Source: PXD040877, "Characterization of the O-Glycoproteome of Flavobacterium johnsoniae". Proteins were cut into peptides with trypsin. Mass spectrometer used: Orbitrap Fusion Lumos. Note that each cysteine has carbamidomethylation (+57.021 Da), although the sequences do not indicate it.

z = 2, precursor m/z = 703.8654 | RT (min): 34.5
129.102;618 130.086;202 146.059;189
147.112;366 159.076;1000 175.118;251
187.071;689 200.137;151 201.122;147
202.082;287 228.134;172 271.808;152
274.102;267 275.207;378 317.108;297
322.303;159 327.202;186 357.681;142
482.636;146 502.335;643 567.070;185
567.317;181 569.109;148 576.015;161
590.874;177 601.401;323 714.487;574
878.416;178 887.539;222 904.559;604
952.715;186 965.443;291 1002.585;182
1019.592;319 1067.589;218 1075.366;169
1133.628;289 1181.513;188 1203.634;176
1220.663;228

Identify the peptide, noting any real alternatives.
DASNDW(kyn)LVNLKK
ID confidence: 0.90

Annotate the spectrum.
147.11: y1
275.21: y2
502.34: y4
601.40: y5
714.49: y6
904.56: y7
1019.59: y8
1133.63: y9
567.32: y9(2+)
1220.66: y10
187.07: b2
274.10: b3
129.10: y1-H2O
130.09: y1-NH3
887.54: y7-NH3
1203.63: y10-NH3
159.08: a2
200.14: int NL-CO
202.08: int SN
228.13: int NL
317.11: int SND
327.20: int LVN

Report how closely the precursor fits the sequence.
The deviation from the calculated m/z of 703.8673 is -2.8 ppm.

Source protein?
Nitroreductase (Fjoh_4487, A5FBD8), residues 186 to 197.

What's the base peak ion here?
m/z 159.076 is labelled a2, which refers to the first 2 residues (DA), charge 1+, minus CO.

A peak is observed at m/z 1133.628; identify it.
Peak m/z 1133.628 -> y9: the last 9 residues (NDWLVNLKK), charge 1+.